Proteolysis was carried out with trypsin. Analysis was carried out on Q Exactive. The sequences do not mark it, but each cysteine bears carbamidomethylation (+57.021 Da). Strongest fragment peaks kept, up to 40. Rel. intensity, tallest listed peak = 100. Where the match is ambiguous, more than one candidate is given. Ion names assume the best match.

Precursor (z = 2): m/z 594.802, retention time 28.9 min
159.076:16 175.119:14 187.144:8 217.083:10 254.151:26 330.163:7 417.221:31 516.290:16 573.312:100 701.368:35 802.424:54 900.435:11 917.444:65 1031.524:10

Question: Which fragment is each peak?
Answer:
- 159.076: b2
- 175.119: y1
- 217.083: internal DT
- 254.151: b3-H2O
- 417.221: y3
- 516.290: y4
- 573.312: y5
- 701.368: y6
- 802.424: y7
- 900.435: b9
- 917.444: y8

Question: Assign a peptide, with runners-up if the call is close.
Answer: GTLDTQGVQNR (confidence 99%)

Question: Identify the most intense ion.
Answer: The peak at m/z 573.312 is assigned to y5, which represents the last 5 residues (GVQNR), charge 1+.

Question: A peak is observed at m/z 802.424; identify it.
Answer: mz=802.424; ion=y7; description=the last 7 residues (TQGVQNR), charge 1+